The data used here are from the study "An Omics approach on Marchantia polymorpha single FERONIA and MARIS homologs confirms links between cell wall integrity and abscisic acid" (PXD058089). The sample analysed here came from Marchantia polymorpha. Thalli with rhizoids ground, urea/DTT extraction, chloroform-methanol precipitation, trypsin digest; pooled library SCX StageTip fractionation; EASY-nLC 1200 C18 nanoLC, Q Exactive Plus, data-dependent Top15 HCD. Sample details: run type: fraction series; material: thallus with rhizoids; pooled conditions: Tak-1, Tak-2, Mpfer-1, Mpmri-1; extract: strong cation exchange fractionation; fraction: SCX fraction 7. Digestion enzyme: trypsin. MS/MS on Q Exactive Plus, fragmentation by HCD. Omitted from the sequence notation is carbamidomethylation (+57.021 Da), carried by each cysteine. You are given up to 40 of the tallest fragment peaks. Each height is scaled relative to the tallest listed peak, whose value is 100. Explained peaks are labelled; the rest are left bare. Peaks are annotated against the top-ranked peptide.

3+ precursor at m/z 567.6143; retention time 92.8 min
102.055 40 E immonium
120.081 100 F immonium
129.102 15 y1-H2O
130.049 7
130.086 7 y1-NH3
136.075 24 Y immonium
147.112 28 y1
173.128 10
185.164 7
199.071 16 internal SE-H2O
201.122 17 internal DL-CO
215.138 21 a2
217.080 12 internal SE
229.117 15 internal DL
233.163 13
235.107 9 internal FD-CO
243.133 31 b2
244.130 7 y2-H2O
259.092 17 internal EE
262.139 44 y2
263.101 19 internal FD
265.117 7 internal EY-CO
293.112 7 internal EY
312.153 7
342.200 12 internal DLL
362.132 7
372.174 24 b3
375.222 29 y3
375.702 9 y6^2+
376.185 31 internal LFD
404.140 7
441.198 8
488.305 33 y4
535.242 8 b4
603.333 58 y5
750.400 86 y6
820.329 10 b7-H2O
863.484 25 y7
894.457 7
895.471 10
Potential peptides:
- IEEYSSELFDLLDK	secure, 99%
Monoisotopic mass: 1699.8192 Da; Mass error: +1.1 ppm; Explained intensity: 90%; Bond coverage: 10 of 13; Neutral mass: 1699.821 Da; Residues whose order the peaks leave open: I1-E2, S5-E7